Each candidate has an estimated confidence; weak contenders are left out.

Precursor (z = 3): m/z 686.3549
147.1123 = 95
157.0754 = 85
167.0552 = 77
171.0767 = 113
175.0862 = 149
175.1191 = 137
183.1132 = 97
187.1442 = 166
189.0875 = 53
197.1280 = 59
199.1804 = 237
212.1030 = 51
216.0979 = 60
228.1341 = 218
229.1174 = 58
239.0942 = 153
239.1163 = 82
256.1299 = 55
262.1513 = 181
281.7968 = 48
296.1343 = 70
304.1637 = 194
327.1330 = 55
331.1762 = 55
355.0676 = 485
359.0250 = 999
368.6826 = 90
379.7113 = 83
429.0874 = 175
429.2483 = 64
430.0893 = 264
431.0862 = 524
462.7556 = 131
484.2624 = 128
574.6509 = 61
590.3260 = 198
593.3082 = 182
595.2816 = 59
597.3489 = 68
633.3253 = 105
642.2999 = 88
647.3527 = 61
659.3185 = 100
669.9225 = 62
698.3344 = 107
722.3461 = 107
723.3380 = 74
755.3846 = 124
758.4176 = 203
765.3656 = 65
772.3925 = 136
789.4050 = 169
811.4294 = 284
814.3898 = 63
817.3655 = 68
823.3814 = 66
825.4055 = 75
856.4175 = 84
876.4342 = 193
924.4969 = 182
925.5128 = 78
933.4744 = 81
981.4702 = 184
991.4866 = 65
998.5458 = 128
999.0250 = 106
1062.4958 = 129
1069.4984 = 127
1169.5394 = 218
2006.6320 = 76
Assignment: RPVT[Formyl]TDLLAADSGVTLDER - speculative; alternatively RPVTT[Formyl]DLLAADSGVTLDER - speculative; alternatively [Formyl]-RPVTTDLLAADSGVTLDER - speculative
Localization is not certain.
Organism: Pseudomonas aeruginosa; Observed mass: 2056.043 Da
Annotated peaks, assuming the first:
mz,ion
175.1191,y1
304.1637,y2
633.3253,y5
789.4050,y7
876.4342,y8
991.4866,y9
1062.4958,y10
698.3344,b6
811.4294,b7
924.4969,b8
462.7556,b8(2+)
772.3925,y7-NH3
933.4744,b18-NH3(2+)
925.5128,b8 M+1

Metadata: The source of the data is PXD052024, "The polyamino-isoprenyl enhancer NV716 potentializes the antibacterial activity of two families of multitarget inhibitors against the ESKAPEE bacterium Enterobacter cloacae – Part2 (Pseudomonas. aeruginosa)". The sample originates from Pseudomonas aeruginosa BWHPSA046. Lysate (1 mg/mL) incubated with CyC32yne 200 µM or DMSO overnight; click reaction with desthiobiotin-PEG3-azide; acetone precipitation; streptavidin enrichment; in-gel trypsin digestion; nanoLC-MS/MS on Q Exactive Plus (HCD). Sample details: strain: PAO1; material: total cell lysate; extract: streptavidin enrichment of desthiobiotin-clicked proteins. Proteins were proteolysed with trypsin. Recorded on Q Exactive Plus. The software merged each recognised isotope cluster into one peak at charge 1.